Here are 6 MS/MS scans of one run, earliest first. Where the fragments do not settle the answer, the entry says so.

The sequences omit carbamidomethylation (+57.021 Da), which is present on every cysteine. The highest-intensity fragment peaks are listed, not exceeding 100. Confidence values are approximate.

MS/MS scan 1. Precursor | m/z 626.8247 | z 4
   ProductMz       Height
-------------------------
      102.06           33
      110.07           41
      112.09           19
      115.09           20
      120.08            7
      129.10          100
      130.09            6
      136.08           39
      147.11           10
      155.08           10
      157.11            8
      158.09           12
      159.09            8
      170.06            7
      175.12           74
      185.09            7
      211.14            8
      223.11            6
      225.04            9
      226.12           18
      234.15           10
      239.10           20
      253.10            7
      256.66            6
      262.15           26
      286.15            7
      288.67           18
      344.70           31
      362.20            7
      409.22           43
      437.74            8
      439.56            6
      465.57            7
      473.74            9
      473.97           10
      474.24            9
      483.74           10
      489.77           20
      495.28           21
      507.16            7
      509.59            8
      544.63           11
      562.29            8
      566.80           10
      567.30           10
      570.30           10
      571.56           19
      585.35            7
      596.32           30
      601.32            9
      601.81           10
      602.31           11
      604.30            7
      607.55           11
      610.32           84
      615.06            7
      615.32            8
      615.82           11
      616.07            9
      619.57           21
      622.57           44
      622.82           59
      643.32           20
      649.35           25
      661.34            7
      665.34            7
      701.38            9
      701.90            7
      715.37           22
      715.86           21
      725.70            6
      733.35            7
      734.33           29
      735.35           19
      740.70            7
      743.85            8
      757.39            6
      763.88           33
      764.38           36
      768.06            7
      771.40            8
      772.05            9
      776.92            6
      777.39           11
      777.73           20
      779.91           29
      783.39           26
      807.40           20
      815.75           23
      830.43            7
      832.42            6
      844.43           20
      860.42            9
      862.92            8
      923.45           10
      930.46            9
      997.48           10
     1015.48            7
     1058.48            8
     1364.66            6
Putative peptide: RQARPGPQSPGSPLEEERQTQR
Assignment confidence: 0.99
Labelled peaks: Imm-E = 102.06 | Imm-R-NH3 = 112.09 | y1-H2O = 157.11 | y1-NH3 = 158.09 | y1 = 175.12 | b4^2 = 256.66 | y2-NH3 = 286.15 | y5^2 = 344.70 | y6^2 = 409.22 | b8-NH3^2 = 437.74 | b13^3 = 439.56 | y7^2 = 473.74 | b9^2 = 489.77 | b4-NH3 = 495.28 | y13^3 = 509.59 | b11^2 = 566.80 | b11^2 M+1 = 567.30 | b12-H2O^2 = 601.32 | b12-NH3^2 = 601.81 | b12-NH3^2 M+1 = 602.31 | b12^2 = 610.32 | precursor-NH3^4 = 622.57 | precursor-NH3^4 M+1 = 622.82 | y10^2 = 643.32 | b6-NH3 = 649.35 | b14^2 = 715.37 | y20^3 = 740.70 | y13^2 = 763.88 | y13^2 M+1 = 764.38 | b15-NH3^2 = 771.40 | b21^3 = 777.39 | b21^3 M+1 = 777.73 | b15^2 = 779.91 | y21^3 = 783.39 | y14^2 = 807.40 | b16^2 = 844.43 | y15-NH3^2 = 862.92 | y8-NH3 = 1058.48

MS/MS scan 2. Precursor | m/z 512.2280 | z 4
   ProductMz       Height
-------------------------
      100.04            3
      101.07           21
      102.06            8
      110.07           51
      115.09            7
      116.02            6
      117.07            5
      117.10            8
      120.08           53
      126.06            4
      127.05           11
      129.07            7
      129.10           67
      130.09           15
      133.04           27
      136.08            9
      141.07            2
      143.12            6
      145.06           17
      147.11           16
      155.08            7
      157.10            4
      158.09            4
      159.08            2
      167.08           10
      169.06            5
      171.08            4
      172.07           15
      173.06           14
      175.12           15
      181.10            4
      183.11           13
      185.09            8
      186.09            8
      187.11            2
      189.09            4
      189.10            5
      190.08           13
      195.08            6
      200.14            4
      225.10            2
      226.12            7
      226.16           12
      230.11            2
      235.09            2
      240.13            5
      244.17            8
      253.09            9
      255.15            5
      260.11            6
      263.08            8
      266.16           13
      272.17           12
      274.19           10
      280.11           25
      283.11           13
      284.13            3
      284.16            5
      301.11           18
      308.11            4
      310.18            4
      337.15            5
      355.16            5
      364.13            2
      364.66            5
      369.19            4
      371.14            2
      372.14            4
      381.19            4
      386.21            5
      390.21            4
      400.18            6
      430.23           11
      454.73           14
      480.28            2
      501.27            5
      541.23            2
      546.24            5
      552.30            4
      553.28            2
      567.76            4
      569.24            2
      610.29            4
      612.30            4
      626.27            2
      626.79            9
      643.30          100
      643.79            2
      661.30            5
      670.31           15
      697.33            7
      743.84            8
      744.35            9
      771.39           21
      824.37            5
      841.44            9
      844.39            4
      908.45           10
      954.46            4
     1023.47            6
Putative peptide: N[+0.9840]GQVCFSTQDHKPCNPR
Assignment confidence: 0.90
Next best: NGQ[+0.9840]VCFSTQDHKPCNPR - 0.10
The fragments leave the site open.
Protein's organism: Homo sapiens
Labelled peaks (best match): Imm-Q = 101.07 | Imm-H = 110.07 | Imm-F = 120.08 | Imm-C(cam) = 133.04 | a2 = 145.06 | y1-NH3 = 158.09 | int. ST-H2O = 171.08 | b2 = 173.06 | y1 = 175.12 | int. GQ = 186.09 | int. ST = 189.09 | int. DH-CO = 225.10 | int. KP = 226.16 | int. TQ = 230.11 | int. DH = 253.09 | y2-NH3 = 255.15 | int. VC = 260.11 | int. HK = 266.16 | y2 = 272.17 | int. CF-CO = 280.11 | b3-H2O = 283.11 | b3 = 301.11 | int. CF = 308.11 | y3-NH3 = 369.19 | int. PCN = 372.14 | int. DHK = 381.19 | y3 = 386.21 | b4 = 400.18 | y7^2 = 454.73 | y4 = 546.24 | y9-NH3^2 = 567.76 | y5-NH3 = 626.27 | y10^2 = 626.79 | y5 = 643.30 | y11-H2O^2 = 661.30 | y11^2 = 670.31 | y12^2 = 743.84 | y12^2 M+1 = 744.35 | y6 = 771.39 | y7 = 908.45 | y8 = 1023.47

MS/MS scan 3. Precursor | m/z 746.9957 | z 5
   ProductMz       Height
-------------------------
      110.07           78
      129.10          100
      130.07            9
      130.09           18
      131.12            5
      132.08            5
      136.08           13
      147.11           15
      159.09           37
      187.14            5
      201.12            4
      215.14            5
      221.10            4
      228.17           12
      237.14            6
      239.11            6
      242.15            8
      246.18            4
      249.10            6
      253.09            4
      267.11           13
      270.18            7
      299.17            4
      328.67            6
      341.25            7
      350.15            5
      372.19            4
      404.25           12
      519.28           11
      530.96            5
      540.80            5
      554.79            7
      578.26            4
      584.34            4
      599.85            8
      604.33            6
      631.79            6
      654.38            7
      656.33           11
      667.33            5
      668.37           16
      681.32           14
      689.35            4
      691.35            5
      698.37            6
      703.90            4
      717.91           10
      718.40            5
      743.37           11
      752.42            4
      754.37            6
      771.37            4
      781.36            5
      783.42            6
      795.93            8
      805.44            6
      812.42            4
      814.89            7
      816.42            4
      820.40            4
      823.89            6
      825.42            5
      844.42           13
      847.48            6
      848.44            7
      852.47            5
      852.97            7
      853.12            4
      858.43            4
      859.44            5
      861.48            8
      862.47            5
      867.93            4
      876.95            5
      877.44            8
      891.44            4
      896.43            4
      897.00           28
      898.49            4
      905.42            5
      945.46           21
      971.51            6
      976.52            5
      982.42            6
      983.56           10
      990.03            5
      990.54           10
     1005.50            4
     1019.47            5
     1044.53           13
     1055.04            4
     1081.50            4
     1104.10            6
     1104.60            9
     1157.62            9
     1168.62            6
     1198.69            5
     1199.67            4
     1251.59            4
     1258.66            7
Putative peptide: VKIQDAHRLHHVSSLAWLDEHTLVTTSHDASVK
Assignment confidence: 0.99
Protein's organism: Homo sapiens
Labelled peaks: Imm-H = 110.07 | y1-H2O = 129.10 | y1-NH3 = 130.09 | y1 = 147.11 | Imm-W = 159.09 | int. TL-CO = 187.14 | int. SL = 201.12 | int. TL = 215.14 | int. HT-H2O = 221.10 | b2 = 228.17 | int. HV = 237.14 | int. HT = 239.11 | int. IQ = 242.15 | y2 = 246.18 | int. EH-H2O = 249.10 | int. HD = 253.09 | int. EH = 267.11 | y6^2 = 328.67 | b3 = 341.25 | y7^2 = 372.19 | y4 = 404.25 | y5 = 519.28 | b5 = 584.34 | b10^2 = 599.85 | y6 = 656.33 | b11^2 = 668.37 | y13-H2O^2 = 689.35 | y13^2 = 698.37 | b12^2 = 717.91 | y7 = 743.37 | b13-H2O^2 = 752.42 | y14-NH3^2 = 754.37 | b14-H2O^2 = 795.93 | y15^2 = 820.40 | y8 = 844.42 | b15-H2O^2 = 852.47 | b15-NH3^2 = 852.97 | b15^2 = 861.48 | y16-H2O^2 = 867.93 | y16^2 = 876.95 | y16^2 M+1 = 877.44 | b16^2 = 897.00 | y9 = 945.46 | b17^2 = 990.03 | b17^2 M+1 = 990.54 | y18^2 = 1005.50 | y10 = 1044.53 | b19^2 = 1104.10 | b19^2 M+1 = 1104.60 | y11 = 1157.62 | b20^2 = 1168.62 | b10 = 1198.69 | y12 = 1258.66

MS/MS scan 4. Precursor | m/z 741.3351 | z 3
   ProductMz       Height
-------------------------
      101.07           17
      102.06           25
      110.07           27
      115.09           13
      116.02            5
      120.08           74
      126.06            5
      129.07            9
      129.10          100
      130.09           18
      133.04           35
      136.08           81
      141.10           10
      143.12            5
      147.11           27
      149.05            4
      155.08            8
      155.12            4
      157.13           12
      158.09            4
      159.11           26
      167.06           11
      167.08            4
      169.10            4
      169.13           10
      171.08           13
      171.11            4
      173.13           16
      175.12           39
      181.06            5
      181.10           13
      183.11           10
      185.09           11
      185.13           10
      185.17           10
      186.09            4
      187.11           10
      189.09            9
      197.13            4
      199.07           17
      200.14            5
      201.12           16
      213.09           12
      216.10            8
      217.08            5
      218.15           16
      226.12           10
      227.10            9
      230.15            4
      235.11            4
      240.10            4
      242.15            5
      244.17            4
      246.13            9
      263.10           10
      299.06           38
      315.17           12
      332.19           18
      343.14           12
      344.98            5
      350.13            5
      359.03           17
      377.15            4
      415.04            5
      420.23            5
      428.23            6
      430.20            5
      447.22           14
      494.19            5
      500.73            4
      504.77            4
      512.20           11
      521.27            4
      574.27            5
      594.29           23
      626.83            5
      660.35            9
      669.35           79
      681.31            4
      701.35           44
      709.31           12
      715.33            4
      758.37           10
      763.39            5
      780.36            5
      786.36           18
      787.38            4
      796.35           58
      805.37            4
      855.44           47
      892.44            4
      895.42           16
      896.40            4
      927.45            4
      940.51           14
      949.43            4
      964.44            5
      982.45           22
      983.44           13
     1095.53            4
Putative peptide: ESETTKGAYCLSVSDFDNAK
Assignment confidence: 0.99
Protein's organism: Homo sapiens
Labelled peaks: a1 = 102.06 | Imm-F = 120.08 | y1-H2O = 129.10 | y1-NH3 = 130.09 | Imm-C(cam) = 133.04 | Imm-Y = 136.08 | y1 = 147.11 | a2 = 189.09 | b2-H2O = 199.07 | y2-H2O = 200.14 | y2-NH3 = 201.12 | b2 = 217.08 | y2 = 218.15 | y3-NH3 = 315.17 | y3 = 332.19 | int. SDF = 350.13 | int. FDN = 377.15 | int. KGAY = 420.23 | y4-NH3 = 430.20 | y4 = 447.22 | y5 = 594.29 | y6 = 709.31 | b7-H2O = 715.33 | b8-H2O = 786.36 | y7 = 796.35 | y8 = 895.42 | b9-H2O = 949.43 | y9-H2O = 964.44 | y9 = 982.45 | y10 = 1095.53

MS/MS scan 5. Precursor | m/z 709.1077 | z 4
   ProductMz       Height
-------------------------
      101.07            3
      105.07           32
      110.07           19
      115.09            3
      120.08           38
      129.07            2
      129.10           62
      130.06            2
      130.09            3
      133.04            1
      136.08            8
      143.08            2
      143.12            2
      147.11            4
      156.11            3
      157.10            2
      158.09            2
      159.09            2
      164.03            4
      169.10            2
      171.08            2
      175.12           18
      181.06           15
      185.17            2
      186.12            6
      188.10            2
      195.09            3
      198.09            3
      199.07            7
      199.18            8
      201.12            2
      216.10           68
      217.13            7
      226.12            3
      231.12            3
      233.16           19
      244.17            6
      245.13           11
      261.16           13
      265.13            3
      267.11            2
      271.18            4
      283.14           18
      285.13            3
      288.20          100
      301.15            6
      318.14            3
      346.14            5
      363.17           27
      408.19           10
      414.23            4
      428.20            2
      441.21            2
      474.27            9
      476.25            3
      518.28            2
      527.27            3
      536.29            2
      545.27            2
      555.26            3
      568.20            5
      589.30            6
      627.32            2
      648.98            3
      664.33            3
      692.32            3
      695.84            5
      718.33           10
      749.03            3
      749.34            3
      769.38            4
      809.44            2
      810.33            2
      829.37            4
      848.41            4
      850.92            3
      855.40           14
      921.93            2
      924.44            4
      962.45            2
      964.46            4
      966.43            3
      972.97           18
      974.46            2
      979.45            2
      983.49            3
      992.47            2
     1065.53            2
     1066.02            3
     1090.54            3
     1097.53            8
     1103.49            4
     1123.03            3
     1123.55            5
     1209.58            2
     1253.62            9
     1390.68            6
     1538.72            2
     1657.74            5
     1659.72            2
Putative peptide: SQFLIN[+0.9840]GKPFYFHGVNKHEDADIR
Assignment confidence: 0.99
Protein's organism: Homo sapiens
Labelled peaks: Imm-Q = 101.07 | Imm-H = 110.07 | Imm-F = 120.08 | int. GV-CO = 129.10 | Imm-Y = 136.08 | int. GV = 157.10 | y1-NH3 = 158.09 | y1 = 175.12 | int. GK = 186.12 | a2 = 188.10 | int. HG = 195.09 | b2-H2O = 198.09 | b2-NH3 = 199.07 | b2 = 216.10 | int. PF-CO = 217.13 | int. FL-CO = 233.16 | int. PF = 245.13 | int. FL = 261.16 | int. HE = 267.11 | y2-NH3 = 271.18 | int. FH = 285.13 | y2 = 288.20 | int. N[+0.9840]GK = 301.15 | b3-NH3 = 346.14 | b3 = 363.17 | int. PFY = 408.19 | int. IN[+0.9840]GK = 414.23 | y7^2 = 428.20 | y4 = 474.27 | b4 = 476.25 | int. PFYF = 555.26 | y5 = 589.30 | y11^2 = 627.32 | y16^3 = 648.98 | int. PFYFH = 692.32 | y12^2 = 695.84 | y6 = 718.33 | int. PFYFHG = 749.34 | y13^2 = 769.38 | y14^2 = 850.92 | y7 = 855.40 | y15^2 = 924.44 | y16-NH3^2 = 964.46 | y16^2 = 972.97 | y8 = 983.49 | y18^2 = 1065.53 | y9 = 1097.53 | y11 = 1253.62 | y12 = 1390.68

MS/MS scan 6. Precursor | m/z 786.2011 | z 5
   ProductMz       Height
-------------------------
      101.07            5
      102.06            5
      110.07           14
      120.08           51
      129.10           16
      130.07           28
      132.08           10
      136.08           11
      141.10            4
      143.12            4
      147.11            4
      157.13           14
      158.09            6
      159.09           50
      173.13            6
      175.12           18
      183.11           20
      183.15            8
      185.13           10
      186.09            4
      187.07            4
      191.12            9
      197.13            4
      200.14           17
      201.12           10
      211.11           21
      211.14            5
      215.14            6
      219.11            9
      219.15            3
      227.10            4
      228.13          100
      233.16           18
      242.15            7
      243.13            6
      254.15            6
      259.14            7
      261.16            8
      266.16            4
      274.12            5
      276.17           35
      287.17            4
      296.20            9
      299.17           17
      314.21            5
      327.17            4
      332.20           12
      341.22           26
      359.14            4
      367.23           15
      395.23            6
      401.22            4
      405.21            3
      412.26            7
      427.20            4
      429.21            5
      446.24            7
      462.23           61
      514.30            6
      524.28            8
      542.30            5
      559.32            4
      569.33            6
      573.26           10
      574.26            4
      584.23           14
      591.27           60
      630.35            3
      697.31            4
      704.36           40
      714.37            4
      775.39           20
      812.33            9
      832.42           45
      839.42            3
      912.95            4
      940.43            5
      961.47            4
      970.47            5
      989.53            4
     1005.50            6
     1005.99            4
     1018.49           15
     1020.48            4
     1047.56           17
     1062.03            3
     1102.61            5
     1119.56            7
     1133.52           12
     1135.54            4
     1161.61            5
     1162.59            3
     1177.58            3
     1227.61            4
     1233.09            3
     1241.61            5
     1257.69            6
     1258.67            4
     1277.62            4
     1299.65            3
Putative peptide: LNLAFIANLFNRYPALHKPEN[+0.9840]QDIDWGALEGETR
Assignment confidence: 0.25
Next best: LNLAFIAN[+0.9840]LFNRYPALHKPENQDIDWGALEGETR - 0.25; LNLAFIANLFN[+0.9840]RYPALHKPENQDIDWGALEGETR - 0.20; LNLAFIANLFNRYPALHKPENQ[+0.9840]DIDWGALEGETR - 0.15; anything else - 0.15
The fragments leave the site open.
Protein's organism: Homo sapiens
Labelled peaks (best match): Imm-Q = 101.07 | Imm-E = 102.06 | Imm-H = 110.07 | Imm-F = 120.08 | Imm-Y = 136.08 | int. LA-CO = 157.13 | y1-NH3 = 158.09 | Imm-W = 159.09 | y1 = 175.12 | int. LA = 185.13 | int. AN = 186.09 | int. EG = 187.07 | int. AF-CO = 191.12 | a2 = 200.14 | b2-NH3 = 211.11 | int. LE-CO = 215.14 | int. AF = 219.11 | int. PE = 227.10 | b2 = 228.13 | int. FI-CO = 233.16 | int. GAL = 242.15 | int. LE = 243.13 | y2-NH3 = 259.14 | int. FI = 261.16 | int. HK = 266.16 | y2 = 276.17 | int. NLA = 299.17 | int. LAF = 332.20 | b3 = 341.22 | int. DWG = 359.14 | b4-NH3 = 395.23 | y3 = 405.21 | b4 = 412.26 | int. NLAF = 446.24 | y4 = 462.23 | b5-NH3 = 542.30 | b5 = 559.32 | y5-H2O = 573.26 | y5 = 591.27 | y6 = 704.36 | y7 = 775.39 | y8 = 832.42 | y9 = 1018.49 | y10 = 1133.52

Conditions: Species of origin: Homo sapiens. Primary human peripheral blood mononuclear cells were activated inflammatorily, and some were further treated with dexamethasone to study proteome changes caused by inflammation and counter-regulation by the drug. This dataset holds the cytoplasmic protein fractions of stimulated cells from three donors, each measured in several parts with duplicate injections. Sample details: material: peripheral blood mononuclear cells; treatment: inflammatory stimulation; extract: cytoplasmic protein fraction; method: Q Exactive, shotgun LC-MS/MS. Protease: trypsin. Fragmentation type: HCD.